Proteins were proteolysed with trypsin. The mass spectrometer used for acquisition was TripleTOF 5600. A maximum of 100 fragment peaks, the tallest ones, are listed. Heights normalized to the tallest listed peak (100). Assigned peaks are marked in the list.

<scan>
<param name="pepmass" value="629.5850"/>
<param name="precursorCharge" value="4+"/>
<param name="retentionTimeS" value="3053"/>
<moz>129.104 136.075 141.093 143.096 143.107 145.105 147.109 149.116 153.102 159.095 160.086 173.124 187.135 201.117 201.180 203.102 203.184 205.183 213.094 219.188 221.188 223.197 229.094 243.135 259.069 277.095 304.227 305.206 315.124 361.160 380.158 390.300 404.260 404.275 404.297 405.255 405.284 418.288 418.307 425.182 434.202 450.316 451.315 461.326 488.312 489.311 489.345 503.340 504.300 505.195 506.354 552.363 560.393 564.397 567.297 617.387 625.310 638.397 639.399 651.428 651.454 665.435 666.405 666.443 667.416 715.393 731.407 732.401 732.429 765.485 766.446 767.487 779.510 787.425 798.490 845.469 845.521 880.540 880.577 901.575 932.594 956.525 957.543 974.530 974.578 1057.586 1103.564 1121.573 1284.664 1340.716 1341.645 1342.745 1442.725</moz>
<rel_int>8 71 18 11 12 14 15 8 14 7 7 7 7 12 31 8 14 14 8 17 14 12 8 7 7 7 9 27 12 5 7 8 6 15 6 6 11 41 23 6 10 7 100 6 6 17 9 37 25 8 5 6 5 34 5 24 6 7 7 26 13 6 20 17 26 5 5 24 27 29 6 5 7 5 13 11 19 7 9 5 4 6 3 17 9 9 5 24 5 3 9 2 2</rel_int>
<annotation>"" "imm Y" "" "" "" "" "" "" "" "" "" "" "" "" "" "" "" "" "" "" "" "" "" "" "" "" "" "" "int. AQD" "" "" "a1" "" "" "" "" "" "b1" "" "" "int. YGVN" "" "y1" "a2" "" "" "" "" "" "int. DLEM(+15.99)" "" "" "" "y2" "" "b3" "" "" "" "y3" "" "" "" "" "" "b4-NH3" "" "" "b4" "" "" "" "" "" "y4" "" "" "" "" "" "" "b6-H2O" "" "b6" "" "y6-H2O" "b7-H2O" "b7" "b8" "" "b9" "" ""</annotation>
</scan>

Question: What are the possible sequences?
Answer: (+304.21)-IAQDLEM(+15.99)YGVNYFSIK(+304.21)
Confidence: 99%

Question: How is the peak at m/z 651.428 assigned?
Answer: m/z 651.428 represents y3, namely the last 3 residues (SIK), charge 1+.